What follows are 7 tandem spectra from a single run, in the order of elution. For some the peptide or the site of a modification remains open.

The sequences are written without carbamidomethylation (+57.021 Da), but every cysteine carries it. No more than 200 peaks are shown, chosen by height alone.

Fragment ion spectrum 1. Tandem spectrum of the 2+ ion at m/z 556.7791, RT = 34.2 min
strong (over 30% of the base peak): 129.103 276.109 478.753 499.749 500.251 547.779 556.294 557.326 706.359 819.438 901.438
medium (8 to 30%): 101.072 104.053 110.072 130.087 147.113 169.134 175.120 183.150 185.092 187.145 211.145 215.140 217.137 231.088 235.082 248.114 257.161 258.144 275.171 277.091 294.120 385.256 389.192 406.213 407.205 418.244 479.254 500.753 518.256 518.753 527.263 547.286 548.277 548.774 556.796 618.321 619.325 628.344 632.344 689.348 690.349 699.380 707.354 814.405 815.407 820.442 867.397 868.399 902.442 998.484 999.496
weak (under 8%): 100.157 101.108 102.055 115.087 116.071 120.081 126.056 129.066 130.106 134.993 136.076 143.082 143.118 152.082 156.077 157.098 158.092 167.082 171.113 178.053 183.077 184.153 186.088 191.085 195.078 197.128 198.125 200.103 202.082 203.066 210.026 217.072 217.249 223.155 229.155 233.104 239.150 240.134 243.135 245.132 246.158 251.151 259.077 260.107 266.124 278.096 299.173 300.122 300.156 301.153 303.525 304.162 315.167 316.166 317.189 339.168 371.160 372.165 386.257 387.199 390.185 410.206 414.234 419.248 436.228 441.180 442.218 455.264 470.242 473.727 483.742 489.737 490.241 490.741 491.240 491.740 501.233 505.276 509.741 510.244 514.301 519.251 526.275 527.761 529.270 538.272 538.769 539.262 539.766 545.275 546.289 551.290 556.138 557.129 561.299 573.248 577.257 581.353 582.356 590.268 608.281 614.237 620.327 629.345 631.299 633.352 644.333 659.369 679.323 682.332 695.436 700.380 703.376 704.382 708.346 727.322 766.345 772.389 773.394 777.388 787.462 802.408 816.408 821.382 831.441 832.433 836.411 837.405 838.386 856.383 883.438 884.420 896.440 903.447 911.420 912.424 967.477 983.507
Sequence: (+42.01)-NHISNVMQK
Match confidence: probable
Next best: none found
Elemental formula: C46H77N15O15S
Precursor mass error: -0.7 ppm
Share of listed intensity explained: 34%
Stretches of unproven order: S4-N5
Fragment ions: 129.103 y1-H2O, 819.438 y7, 706.359 y6, 478.753 y8++, 547.779 prec-H2O++, 276.109 b2-H2O, 689.348 b6-H2O, 548.277 prec-H2O++ isotope, 147.113 y1, 707.354 b6, 294.120 b2, 277.091 b2-NH3, 104.053 immonium M, 820.442 y7 isotope, 258.144 y2-NH3, 110.072 immonium H, 101.072 immonium Q, 479.254 y8++ isotope, 406.213 y3, 130.087 y1-NH3, 275.171 y2, 257.161 y2-H2O, 690.349 b6-H2O isotope, 389.192 b3-H2O, 548.774 prec-H2O++ 2nd isotope, 407.205 b3, 590.268 b5-H2O, 266.124 a2, 608.281 b5, 414.234 ISNV internal, 802.408 y7-NH3, 838.386 b7, 301.153 SNV internal, 315.167 ISN internal, 390.185 b3-NH3, 129.066 a1, 130.106 y1-H2O isotope, 470.242 y8-NH3++, 278.096 b2-NH3 isotope, 101.108 immonium K, 505.276 y4

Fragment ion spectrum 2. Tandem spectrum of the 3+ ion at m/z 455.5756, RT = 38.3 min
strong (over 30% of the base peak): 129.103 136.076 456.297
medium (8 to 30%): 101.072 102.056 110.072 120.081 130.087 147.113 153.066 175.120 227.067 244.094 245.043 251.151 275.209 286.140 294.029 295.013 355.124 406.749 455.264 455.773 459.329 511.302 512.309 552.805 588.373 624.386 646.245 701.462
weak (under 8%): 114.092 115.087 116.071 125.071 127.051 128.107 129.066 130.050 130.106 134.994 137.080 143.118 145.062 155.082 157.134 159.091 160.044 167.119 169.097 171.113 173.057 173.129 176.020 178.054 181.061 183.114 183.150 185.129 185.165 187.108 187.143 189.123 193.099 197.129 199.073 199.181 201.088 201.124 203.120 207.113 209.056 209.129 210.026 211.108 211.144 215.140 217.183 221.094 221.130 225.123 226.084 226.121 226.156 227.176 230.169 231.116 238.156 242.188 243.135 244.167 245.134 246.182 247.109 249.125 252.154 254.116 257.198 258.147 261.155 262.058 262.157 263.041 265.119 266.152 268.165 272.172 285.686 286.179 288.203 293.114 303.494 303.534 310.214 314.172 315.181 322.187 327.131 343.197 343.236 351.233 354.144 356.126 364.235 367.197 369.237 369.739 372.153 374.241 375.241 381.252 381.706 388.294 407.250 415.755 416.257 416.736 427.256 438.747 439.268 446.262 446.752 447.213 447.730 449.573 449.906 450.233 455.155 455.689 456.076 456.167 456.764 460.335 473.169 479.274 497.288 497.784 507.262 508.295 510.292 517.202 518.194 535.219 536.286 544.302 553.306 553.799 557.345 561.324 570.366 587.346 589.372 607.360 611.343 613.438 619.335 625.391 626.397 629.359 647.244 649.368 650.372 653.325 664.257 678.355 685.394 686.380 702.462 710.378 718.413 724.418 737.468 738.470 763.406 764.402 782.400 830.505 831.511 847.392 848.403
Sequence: no confident match

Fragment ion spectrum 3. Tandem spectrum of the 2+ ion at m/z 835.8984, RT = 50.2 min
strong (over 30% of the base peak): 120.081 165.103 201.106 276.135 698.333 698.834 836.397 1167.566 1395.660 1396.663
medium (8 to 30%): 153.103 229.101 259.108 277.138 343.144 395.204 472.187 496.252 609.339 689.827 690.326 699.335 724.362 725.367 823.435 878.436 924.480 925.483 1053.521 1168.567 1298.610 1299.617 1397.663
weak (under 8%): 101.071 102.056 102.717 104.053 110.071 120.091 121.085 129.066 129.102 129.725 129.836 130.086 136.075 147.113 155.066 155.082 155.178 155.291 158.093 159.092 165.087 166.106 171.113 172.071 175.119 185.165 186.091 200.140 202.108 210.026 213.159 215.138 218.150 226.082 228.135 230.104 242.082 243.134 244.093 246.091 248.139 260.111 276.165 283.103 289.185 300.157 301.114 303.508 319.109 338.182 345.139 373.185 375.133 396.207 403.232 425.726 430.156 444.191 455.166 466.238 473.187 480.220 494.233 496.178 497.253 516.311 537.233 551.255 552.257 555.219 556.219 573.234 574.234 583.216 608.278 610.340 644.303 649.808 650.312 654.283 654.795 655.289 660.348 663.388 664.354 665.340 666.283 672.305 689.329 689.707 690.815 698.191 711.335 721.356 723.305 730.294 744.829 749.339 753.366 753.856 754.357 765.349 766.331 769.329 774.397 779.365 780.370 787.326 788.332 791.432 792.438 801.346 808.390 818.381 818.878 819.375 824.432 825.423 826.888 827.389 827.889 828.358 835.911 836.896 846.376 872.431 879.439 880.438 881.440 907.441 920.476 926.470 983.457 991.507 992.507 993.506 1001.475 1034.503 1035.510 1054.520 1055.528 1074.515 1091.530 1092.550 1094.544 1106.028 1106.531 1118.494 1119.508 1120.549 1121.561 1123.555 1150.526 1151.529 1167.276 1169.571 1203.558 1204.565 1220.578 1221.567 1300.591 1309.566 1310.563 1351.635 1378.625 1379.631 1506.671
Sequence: FQPMNE(+14.02)SVDLTGYR
Match confidence: outside chance
Next best: none found
Fragment ions: 120.081 immonium F, 1395.660 y12, 1396.663 y12 isotope, 698.333 y12++, 698.834 y12++ isotope, 276.135 b2, 1167.566 y10, 201.106 PM-CO internal, 1397.663 y12 2nd isotope, 1168.567 y10 isotope, 259.108 b2-NH3, 229.101 PM internal, 699.335 y12++ 2nd isotope, 724.362 y6, 609.339 y5, 823.435 y7, 1053.521 y9, 689.827 y12-NH3++, 343.144 PMN internal, 496.252 y4, 1298.610 y11, 690.326 y12-NH3++ isotope, 395.204 y3, 725.367 y6 isotope, 1299.617 y11 isotope, 277.138 b2 isotope, 121.085 immonium F isotope, 824.432 y7 isotope, 1169.571 y10 2nd isotope, 1054.520 y9 isotope, 689.329 y12-H2O++, 610.340 y5 isotope, 175.119 y1, 248.139 a2, 573.234 PMNE(+14.02)S internal, 753.856 y13-NH3++, 1035.510 y9-H2O, 202.108 PM-CO internal isotope, 827.389 prec-NH3++, 260.111 b2-NH3 isotope, 136.075 immonium Y, 1378.625 y12-NH3, 827.889 prec-NH3++ isotope, 497.253 y4 isotope, 104.053 immonium M, 373.185 b3, 650.312 y11++ isotope, 672.305 PMNE(+14.02)SV internal, 101.071 immonium Q, 246.091 MN internal, 649.808 y11++, 230.104 PM internal isotope, 574.234 PMNE(+14.02)S internal isotope, 1379.631 y12-NH3 isotope, 754.357 y13-NH3++ isotope, 345.139 NE(+14.02)S internal, 215.138 LT internal, 338.182 y2, 826.888 prec-H2O++, 1055.528 y9 2nd isotope, 396.207 y3 isotope, 158.093 y1-NH3

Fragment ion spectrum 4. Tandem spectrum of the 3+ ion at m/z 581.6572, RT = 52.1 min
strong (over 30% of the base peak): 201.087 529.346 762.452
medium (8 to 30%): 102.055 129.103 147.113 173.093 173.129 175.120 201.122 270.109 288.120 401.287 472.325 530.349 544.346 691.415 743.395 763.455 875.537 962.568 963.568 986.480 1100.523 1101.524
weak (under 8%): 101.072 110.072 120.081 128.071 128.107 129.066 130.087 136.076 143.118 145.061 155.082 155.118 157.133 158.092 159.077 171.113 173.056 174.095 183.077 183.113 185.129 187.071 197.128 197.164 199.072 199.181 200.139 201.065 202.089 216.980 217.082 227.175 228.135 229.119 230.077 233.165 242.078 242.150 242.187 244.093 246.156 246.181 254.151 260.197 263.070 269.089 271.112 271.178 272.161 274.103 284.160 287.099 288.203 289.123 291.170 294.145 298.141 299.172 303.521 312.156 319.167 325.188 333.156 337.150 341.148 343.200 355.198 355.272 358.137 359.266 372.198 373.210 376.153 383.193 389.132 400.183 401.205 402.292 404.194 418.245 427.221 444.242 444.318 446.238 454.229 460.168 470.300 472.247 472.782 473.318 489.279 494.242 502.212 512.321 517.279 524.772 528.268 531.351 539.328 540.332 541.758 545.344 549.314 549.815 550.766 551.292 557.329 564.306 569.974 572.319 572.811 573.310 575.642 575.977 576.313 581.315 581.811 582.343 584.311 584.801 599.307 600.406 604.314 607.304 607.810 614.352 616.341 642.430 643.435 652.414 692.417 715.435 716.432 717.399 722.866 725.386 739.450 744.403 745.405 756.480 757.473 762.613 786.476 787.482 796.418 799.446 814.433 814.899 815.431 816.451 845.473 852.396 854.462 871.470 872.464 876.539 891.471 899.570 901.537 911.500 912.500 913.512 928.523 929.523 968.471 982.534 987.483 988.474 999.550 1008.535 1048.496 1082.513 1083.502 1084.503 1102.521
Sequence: KLLDSAQ(+0.98)AGDNVGALLR picked at isotope +1
Match confidence: uncertain
Next best: KLLDSAQAGDN(+0.98)VGALLR picked at isotope +1, uncertain
Protein match: Elongation factor Tu (tuf, A0ABT6T976)
Fragment ions (best match): 529.346 y5, 530.349 y5 isotope, 288.120 SAQ(+0.98) internal, 270.109 SAQ(+0.98)-H2O internal, 472.325 y4, 175.120 y1, 401.287 y3, 288.203 y2, 470.300 b4, 531.351 y5 2nd isotope, 355.272 b3, 287.099 GDN internal, 607.304 b12++, 244.093 AGD internal, 271.178 y2-NH3, 228.135 VGA internal, 576.313 prec-NH3+++ 2nd isotope, 575.642 prec-NH3+++, 242.150 GAL internal, 607.810 b12++ isotope, 358.137 AGDN internal, 402.292 y3 isotope, 242.187 b2, 557.329 b5, 584.801 y12-NH3++, 512.321 y5-NH3, 575.977 prec-NH3+++ isotope, 584.311 y12-H2O++, 289.123 SAQ(+0.98) internal isotope, 271.112 SAQ(+0.98)-H2O internal isotope, 274.103 DSA internal, 158.092 y1-NH3

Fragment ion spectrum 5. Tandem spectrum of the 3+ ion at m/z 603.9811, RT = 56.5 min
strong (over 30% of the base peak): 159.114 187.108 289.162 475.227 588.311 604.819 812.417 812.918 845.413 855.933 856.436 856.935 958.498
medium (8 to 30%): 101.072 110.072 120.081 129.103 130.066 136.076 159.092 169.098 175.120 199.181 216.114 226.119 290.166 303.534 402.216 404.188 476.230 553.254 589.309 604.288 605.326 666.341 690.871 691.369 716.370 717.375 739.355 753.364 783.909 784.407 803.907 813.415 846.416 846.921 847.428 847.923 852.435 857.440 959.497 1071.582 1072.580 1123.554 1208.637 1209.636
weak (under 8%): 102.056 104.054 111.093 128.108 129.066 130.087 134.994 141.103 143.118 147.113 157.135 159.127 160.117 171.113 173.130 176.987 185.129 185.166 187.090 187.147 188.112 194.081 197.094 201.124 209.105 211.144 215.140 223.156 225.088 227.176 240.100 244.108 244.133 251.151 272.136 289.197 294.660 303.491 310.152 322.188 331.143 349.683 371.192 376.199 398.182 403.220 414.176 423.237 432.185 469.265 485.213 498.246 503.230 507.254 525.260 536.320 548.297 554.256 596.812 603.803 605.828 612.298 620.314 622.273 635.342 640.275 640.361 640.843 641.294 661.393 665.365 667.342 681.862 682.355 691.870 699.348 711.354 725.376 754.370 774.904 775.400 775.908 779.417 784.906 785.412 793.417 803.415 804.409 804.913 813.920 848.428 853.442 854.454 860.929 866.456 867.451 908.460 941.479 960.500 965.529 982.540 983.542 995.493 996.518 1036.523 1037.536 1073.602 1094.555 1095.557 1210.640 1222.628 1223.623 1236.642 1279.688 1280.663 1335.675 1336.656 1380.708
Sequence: unknown

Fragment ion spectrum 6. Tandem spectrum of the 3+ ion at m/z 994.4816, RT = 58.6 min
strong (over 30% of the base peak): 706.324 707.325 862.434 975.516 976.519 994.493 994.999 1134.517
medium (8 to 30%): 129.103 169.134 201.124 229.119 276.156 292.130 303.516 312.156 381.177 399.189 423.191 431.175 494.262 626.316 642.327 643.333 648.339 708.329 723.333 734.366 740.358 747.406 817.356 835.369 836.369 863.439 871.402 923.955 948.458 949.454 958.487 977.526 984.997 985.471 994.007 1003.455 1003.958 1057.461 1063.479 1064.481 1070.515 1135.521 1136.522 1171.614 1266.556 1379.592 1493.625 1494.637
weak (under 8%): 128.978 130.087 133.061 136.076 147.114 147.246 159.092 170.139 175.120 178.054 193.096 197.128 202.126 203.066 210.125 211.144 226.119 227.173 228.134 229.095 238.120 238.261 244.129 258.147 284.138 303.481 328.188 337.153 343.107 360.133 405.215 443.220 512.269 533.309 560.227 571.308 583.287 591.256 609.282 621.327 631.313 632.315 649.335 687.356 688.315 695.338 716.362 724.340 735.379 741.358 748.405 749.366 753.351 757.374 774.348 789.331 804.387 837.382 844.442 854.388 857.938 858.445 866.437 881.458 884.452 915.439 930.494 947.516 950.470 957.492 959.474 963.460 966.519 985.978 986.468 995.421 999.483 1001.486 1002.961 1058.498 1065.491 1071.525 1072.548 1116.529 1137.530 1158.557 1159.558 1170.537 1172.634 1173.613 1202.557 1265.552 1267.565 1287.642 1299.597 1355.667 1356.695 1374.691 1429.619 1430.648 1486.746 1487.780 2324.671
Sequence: DIVDKYQIPIDSINTMADLEPWM(+15.99)EK picked at isotope +1
Match confidence: favoured
Next best: DIVDKYQIPIDSIN(+0.98)TMADLEPWM(+15.99)EK, outside chance
Protein match: ABC transporter substrate-binding protein (KB449_19570, A0ABT6TMN1)
Fragment ions (best match): 706.324 y5, 975.516 b8, 976.519 b8 isotope, 707.325 y5 isotope, 1134.517 y9, 862.434 b7, 229.119 b2, 1063.479 y8, 642.327 b11-NH3++, 201.124 a2, 1135.521 y9 isotope, 835.369 y6, 977.526 b8 2nd isotope, 1064.481 y8 isotope, 863.439 b7 isotope, 948.458 y7, 1136.522 y9 2nd isotope, 708.329 y5 2nd isotope, 1070.515 y9-CH4SO, 836.369 y6 isotope, 423.191 y3, 958.487 b8-NH3, 949.454 y7 isotope, 431.175 PWM(+15.99) internal, 734.366 b6, 817.356 y6-H2O, 1266.556 y10 isotope, 292.130 YQ internal, 923.955 b16++, 129.103 y1-H2O, 276.156 y2, 999.483 y8-CH4SO, 147.114 y1, 609.282 y4, 1065.491 y8 2nd isotope, 1265.552 y10, 1071.525 y9-CH4SO isotope, 1137.530 y9 3rd isotope, 959.474 b17++, 328.188 b3, 884.452 y7-CH4SO, 533.309 KYQI internal, 716.362 b6-H2O, 571.308 b5, 244.129 DK internal, 947.516 a8, 957.492 b8-H2O, 858.445 b15++, 688.315 y5-H2O, 950.470 b17-H2O++, 915.439 b16-NH3++, 1267.565 y10 2nd isotope, 405.215 YQI internal, 443.220 b4, 159.092 immonium W, 203.066 DS internal, 130.087 y1-NH3, 136.076 immonium Y, 202.126 a2 isotope, 591.256 y4-H2O, 228.134 IN internal, 284.138 PW internal, 258.147 y2-H2O, 211.144 IP internal

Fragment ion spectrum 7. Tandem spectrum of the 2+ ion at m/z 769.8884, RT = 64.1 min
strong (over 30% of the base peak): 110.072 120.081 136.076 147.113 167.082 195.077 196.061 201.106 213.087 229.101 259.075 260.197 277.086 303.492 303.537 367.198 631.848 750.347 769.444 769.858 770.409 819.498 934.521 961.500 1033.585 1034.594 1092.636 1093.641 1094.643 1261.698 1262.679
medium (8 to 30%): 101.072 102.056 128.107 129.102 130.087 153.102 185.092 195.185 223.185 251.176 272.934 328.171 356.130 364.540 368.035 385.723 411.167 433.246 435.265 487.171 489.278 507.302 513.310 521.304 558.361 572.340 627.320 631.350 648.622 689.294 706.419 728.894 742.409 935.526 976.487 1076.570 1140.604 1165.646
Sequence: EM(+15.99)PMVDLAFEVLK picked at isotope +1
Match confidence: secure
Next best: none found
Elemental formula: C69H112N14O21S2
Share of listed intensity explained: 35%
Protein match: Probable DNA-directed RNA polymerase subunit delta (rpoE, A0ABT6TPU6)
Stretches of unproven order: E1-M2, P3-M4, A8-V11
Fragment ions: 1261.698 y11, 277.086 b2, 1033.585 y9, 934.521 y8, 259.075 b2-H2O, 120.081 immonium F, 213.087 b2-CH4SO, 147.113 y1, 631.848 y11++ isotope, 260.197 y2, 1034.594 y9 isotope, 819.498 y7, 130.087 y1-NH3, 129.102 y1-H2O, 935.526 y8 isotope, 706.419 y6, 487.171 b4-H2O, 631.350 y11++, 328.171 PMV internal, 102.056 a1, 627.320 PMVDLA internal, 356.130 b3-H2O

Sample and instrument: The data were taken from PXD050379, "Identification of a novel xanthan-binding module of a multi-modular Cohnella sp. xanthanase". The specimen is from Cohnella sp. The enzyme used for digestion was trypsin. Which instrument and fragmentation? Q Exactive HF and HCD.